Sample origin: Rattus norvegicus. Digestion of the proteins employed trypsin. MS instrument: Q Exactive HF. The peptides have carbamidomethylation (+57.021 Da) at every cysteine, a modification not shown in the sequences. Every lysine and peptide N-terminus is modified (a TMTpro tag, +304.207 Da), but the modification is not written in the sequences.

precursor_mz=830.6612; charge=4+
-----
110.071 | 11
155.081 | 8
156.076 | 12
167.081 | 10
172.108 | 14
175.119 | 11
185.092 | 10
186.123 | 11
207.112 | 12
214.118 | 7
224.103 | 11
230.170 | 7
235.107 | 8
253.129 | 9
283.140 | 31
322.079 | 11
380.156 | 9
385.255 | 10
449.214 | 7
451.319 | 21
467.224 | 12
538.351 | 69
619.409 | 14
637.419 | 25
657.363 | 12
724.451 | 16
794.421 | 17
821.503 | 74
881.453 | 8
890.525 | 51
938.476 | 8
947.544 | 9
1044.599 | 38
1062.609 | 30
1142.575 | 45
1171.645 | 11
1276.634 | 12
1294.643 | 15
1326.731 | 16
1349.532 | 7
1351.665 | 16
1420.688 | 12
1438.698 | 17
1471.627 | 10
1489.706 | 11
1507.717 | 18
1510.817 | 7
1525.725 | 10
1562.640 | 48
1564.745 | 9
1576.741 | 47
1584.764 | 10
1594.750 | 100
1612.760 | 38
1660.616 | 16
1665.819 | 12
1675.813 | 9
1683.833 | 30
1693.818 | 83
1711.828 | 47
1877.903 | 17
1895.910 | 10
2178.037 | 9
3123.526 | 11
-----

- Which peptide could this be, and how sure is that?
  GSHAHSGPTSAGSSSVPSPGQPGS(ph)PSVSK (99%)

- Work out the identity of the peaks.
  451.319 [y1+], 538.351 [y2+], 637.419 [y3+], 724.451 [y4+], 821.503 [y5+], 1142.575 [y8+], 657.363 [b4+], 794.421 [b5+], 881.453 [b6+], 938.476 [b7+], 1294.643 [b11+], 1351.665 [b12+], 1438.698 [b13+], 1525.725 [b14+], 1612.760 [b15+], 1711.828 [b16+], 1895.910 [b18+], 2178.037 [b21+], 619.409 [y3-H2O+], 890.525 [y6-H3PO4+], 947.544 [y7-H3PO4+], 1044.599 [y8-H3PO4+], 1326.731 [y11-H3PO4+], 1510.817 [y13-H3PO4+], 1276.634 [b11-H2O+], 1420.688 [b13-H2O+], 1507.717 [b14-H2O+], 1594.750 [b15-H2O+], 1693.818 [b16-H2O+], 1877.903 [b18-H2O+], 1584.764 [a15+], 1683.833 [a16+], 155.081 [internal GP], 167.081 [internal PS-H2O], 185.092 [internal PS], 283.140 [internal PGQ], 322.079 [internal PGS(ph)], 467.224 [internal PSPGQ], 110.071 [Imm-H]

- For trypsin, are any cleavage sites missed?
  Zero.

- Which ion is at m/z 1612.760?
  The peak at m/z 1612.760 is b15+: the first 15 residues (GSHAHSGPTSAGSSS), charge 1+.

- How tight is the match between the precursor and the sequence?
  The theoretical m/z is 830.6605, which gives an error of +0.9 ppm.

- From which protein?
  Protein piccolo (Pclo, Q9JKS6), residues 4592 to 4620.